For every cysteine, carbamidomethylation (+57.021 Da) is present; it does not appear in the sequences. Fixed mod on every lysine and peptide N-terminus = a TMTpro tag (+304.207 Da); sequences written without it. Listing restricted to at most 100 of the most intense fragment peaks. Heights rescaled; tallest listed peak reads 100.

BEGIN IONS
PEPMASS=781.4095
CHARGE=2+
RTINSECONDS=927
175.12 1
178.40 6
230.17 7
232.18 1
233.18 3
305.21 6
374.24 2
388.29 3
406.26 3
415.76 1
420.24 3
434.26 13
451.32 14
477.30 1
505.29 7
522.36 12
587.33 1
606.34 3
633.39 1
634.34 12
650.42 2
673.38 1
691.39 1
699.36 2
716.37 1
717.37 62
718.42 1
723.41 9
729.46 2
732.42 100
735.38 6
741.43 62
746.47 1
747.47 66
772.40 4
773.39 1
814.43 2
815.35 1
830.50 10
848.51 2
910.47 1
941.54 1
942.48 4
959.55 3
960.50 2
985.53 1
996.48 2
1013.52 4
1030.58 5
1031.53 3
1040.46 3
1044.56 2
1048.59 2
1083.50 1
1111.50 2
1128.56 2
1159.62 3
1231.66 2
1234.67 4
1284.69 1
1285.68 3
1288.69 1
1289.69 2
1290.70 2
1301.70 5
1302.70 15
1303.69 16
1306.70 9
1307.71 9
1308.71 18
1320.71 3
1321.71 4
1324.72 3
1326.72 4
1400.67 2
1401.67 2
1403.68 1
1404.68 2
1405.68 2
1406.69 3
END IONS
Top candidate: EAET(ph)PQAK
Conf.: near certain, 99%
Modified residues: phosphorylation on T4 | Formula: C52[13C]14H111N12[15N]4O24P | Matched intensity: 59% | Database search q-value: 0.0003 | Organism: Homo sapiens | Order not fixed by the main ion series: none
Identified fragments: whole tag at 305.21, y4++ at 374.24, a1+ at 406.26, y5-H3PO4++ at 415.76, b1+ at 434.26, y1+ at 451.32, a2+ at 477.30, b2+ at 505.29, y2+ at 522.36, a3+ at 606.34, y3-NH3+ at 633.39, b3+ at 634.34, y3+ at 650.42, b4-H3PO4+ at 717.37, y4-H2O+ at 729.46, precursor-H3PO4++ at 732.42, y4+ at 747.47, precursor-H2O++ at 772.40, b5-H3PO4+ at 814.43, b4+ at 815.35, y5-H3PO4+ at 830.50, y5-H2O+ at 910.47, b6-H3PO4+ at 942.48, y6-H3PO4+ at 959.55, b7-H3PO4+ at 1013.52, y7-H3PO4+ at 1030.58, b6+ at 1040.46, a7+ at 1083.50, b7+ at 1111.50, y7+ at 1128.56

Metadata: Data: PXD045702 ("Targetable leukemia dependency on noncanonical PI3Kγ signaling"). The sample under study is from Homo sapiens. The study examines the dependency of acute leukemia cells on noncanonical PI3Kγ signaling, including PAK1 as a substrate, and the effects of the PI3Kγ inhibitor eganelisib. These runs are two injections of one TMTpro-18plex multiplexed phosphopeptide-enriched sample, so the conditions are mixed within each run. Experimental condition: extract: phosphopeptide enrichment (Fe-NTA). Digestion of the proteins employed trypsin. Data were collected with HCD fragmentation on Orbitrap Fusion Lumos.